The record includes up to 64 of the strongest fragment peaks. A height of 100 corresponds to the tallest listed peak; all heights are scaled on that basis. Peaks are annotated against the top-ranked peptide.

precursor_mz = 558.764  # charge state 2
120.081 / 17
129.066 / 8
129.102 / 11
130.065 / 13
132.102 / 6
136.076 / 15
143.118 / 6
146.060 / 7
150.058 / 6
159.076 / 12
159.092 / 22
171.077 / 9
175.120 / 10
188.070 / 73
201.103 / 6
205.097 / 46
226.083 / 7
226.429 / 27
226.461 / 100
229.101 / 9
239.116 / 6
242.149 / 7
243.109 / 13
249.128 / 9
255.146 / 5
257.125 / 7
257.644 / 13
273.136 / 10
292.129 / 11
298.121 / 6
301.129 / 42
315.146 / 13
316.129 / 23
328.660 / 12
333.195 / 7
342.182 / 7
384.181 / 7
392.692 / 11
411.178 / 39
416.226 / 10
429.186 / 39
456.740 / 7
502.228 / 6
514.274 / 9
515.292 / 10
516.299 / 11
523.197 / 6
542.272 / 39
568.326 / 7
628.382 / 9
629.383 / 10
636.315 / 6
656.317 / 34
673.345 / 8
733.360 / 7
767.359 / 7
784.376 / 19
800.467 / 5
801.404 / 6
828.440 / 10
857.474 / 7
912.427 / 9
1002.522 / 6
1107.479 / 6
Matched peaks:
* 136.076 = imm(Y)
* 159.092 = imm(W)
* 205.097 = y1+
* 273.136 = a2+
* 301.129 = b2+
* 315.146 = y2-H2O+
* 316.129 = y2-NH3+
* 328.660 = b5++
* 384.181 = b6-NH3++
* 392.692 = b6++
* 411.178 = b3-H2O+
* 429.186 = b3+
* 514.274 = a4+
* 542.272 = b4+
* 656.317 = b5+
* 767.359 = b6-NH3+
* 784.376 = b6+
* 912.427 = b7+
Leading candidate: HYQINQQW - 99%
Mods: none
Intensity explained: 42%
Backbone bonds with an ion: 6 of 7
Taxon: Homo sapiens
Termini: one end was not made by the enzyme
Order taken from the database: H1-Y2

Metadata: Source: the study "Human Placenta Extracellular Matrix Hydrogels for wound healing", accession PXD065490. Origin (species): Homo sapiens. Experimental condition: material: decellularized placental extracellular matrix. Digestion protease: trypsin. Acquisition instrument: Orbitrap Exploris 480.